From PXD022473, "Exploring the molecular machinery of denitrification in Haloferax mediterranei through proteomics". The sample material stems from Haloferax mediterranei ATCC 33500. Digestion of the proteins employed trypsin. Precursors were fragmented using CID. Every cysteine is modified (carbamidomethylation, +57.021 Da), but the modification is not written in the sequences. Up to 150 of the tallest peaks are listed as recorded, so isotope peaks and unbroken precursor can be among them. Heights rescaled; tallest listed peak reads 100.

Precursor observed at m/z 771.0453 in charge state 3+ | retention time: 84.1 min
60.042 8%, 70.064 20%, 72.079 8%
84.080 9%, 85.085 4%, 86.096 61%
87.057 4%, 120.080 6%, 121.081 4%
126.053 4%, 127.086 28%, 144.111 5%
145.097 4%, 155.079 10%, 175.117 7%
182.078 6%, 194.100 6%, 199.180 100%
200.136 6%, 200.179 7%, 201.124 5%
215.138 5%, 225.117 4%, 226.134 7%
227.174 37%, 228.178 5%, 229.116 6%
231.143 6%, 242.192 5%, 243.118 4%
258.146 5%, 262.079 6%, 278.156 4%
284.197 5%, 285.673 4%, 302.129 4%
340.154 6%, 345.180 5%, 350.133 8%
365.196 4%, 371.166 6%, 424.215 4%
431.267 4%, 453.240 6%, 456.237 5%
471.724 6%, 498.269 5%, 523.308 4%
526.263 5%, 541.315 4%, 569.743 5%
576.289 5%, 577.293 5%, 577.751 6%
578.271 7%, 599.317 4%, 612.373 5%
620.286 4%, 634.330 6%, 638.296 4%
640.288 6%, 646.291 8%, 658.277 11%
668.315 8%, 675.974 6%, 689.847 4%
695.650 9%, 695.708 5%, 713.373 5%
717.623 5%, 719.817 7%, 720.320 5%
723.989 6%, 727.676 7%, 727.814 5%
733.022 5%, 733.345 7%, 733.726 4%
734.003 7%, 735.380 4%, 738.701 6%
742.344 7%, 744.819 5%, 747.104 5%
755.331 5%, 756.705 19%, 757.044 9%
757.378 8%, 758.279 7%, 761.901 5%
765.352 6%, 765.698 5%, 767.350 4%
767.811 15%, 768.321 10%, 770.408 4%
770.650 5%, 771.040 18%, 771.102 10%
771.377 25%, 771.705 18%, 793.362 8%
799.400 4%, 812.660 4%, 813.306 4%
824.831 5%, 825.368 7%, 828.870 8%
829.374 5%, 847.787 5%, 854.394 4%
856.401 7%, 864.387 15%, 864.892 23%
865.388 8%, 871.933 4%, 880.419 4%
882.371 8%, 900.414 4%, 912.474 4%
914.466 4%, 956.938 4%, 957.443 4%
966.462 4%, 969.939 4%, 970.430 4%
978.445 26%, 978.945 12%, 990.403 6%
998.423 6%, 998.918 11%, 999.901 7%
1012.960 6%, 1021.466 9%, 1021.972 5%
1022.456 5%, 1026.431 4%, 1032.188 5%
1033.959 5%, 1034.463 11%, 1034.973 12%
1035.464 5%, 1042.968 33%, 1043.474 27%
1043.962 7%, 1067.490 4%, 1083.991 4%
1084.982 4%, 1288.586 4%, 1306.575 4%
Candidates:
1. LIEGK[Carbamyl]AAFFHQGDWAAGMYR - 0.90
Precursor error: +5.9 ppm; Explained intensity: 42%; Backbone bonds with an ion: 11 of 19; From protein: Carbohydrate ABC transporter substrate-binding protein (HFX_2896, I3R8K6); Protein positions: 299-318; Protein's organism: Haloferax mediterranei; Neutral mass: 2310.114 Da; Order taken from the database: G4-K5, A7-F8, F9-H10, G12-D13, A15-Y19
Annotated peaks:
| m/z | ion |
|---|---|
| 86.096 | immonium L/I |
| 120.080 | immonium F |
| 175.117 | y1 |
| 199.180 | a2 |
| 227.174 | b2 |
| 228.178 | b2 13C |
| 577.751 | y10^2+ |
| 634.330 | b11-H2O^2+ |
| 668.315 | y6 |
| 695.650 | y18^3+ |
| 719.817 | y12^2+ |
| 720.320 | y12^2+ 13C |
| 733.345 | y19^3+ |
| 771.040 | parent^3+ |
| 771.377 | parent^3+ 13C |
| 771.705 | parent^3+ 13C2 |
| 828.870 | y14^2+ |
| 829.374 | y14^2+ 13C |
| 854.394 | y7 |
| 864.387 | y15^2+ |
| 864.892 | y15^2+ 13C |
| 865.388 | y15^2+ 13C2 |
| 969.939 | y17-NH3^2+ |
| 978.445 | y17^2+ |
| 978.945 | y17^2+ 13C |
| 1026.431 | y9 |
| 1033.959 | y18-H2O^2+ |
| 1034.463 | y18-NH3^2+ |
| 1034.973 | y18-NH3^2+ 13C |
| 1042.968 | y18^2+ |
| 1043.474 | y18^2+ 13C |